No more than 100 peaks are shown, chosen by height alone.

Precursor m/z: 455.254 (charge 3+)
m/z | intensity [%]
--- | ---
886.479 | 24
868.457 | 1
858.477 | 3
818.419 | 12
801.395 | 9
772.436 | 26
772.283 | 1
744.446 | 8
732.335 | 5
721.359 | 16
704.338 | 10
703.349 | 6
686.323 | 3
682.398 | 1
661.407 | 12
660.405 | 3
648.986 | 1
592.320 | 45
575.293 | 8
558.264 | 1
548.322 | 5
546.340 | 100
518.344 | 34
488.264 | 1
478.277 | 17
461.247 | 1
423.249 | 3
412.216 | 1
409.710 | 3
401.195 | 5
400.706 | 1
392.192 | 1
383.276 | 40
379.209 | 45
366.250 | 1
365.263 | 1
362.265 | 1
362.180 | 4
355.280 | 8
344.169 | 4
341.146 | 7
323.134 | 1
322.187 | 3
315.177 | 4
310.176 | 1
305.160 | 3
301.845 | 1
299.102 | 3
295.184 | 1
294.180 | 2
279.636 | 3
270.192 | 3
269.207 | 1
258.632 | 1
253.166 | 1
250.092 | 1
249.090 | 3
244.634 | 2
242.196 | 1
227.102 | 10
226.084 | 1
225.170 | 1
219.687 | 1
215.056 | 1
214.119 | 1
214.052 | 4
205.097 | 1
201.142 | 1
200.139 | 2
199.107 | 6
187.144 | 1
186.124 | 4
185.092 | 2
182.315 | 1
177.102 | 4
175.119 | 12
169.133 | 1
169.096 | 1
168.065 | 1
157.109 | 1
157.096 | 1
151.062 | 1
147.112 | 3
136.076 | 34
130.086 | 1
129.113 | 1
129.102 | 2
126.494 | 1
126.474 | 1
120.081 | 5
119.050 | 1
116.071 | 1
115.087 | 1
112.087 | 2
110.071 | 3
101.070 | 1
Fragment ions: 112.087 -> imm R-NH3, 120.081 -> imm F, 129.102 -> internal VG-CO, 129.113 -> a1, 136.076 -> imm Y, 157.096 -> internal VG, 157.109 -> y1-H2O, 175.119 -> y1, 177.102 -> internal GF-CO, 186.124 -> internal NV-CO, 199.107 -> internal PE-CO, 205.097 -> internal GF, 214.119 -> internal NV, 227.102 -> internal PE, 242.196 -> a2, 253.166 -> b2-NH3, 270.192 -> b2, 305.160 -> y2-NH3, 322.187 -> y2, 323.134 -> internal PEN-H2O, 341.146 -> internal PEN, 355.280 -> a3, 362.180 -> y3-NH3, 365.263 -> b3-H2O, 366.250 -> b3-NH3, 379.209 -> y3, 383.276 -> b3, 400.706 -> y7-H2O²⁺, 401.195 -> y7-NH3²⁺, 409.710 -> y7²⁺, 461.247 -> y4-NH3, 478.277 -> y4, 518.344 -> a4, 546.340 -> b4, 575.293 -> y5-NH3, 592.320 -> y5, 703.349 -> y6-H2O, 704.338 -> y6-NH3, 721.359 -> y6, 772.436 -> b6, 801.395 -> y7-NH3, 818.419 -> y7, 858.477 -> a7, 886.479 -> b7
Top candidate: RLLYPENVGFR, 0.99
Modifications: none
Explained intensity: 84%
Bonds covered: 9 of 10
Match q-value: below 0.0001
Protein: Presequence protease, mitochondrial (SMACR_03974, A0A8S9A2H5)
Protein's organism: Sordaria macrospora
Precursor neutral mass: 1362.740 Da

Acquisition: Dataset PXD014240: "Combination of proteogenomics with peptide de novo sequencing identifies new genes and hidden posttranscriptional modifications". Taxonomy: Sordaria macrospora. Experimental condition: strain: R19027 (wild type); genotype: wild type; genome: PRJNA391581; material: mycelium; time: 7 days; medium: BMM liquid medium; method: trypsin digestion, pH 8. Digestion enzyme: trypsin.